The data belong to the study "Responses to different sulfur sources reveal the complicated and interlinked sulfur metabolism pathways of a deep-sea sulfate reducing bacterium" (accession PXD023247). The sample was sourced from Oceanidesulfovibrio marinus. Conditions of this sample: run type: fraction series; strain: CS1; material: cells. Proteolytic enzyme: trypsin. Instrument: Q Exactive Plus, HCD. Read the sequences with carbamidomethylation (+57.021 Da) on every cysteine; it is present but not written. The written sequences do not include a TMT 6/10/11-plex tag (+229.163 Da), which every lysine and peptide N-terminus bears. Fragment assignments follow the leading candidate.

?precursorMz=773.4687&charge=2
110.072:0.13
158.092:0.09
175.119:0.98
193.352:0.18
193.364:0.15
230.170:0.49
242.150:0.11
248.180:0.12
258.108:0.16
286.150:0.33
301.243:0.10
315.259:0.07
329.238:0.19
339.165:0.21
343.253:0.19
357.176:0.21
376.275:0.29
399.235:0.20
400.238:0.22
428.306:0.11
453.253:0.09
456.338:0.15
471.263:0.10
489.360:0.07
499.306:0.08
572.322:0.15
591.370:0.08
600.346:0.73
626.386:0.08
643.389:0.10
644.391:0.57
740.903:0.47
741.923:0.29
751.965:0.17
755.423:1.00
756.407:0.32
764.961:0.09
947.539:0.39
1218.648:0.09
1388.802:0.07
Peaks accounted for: 376.28 (y1 +K), 489.36 (y2 +I), 572.32 (b4), 764.96 (precursor-NH3++), 230.17 (whole tag)
Top hit: GAVDTAIEAIK - 0.45
Observed mass: 1544.923 Da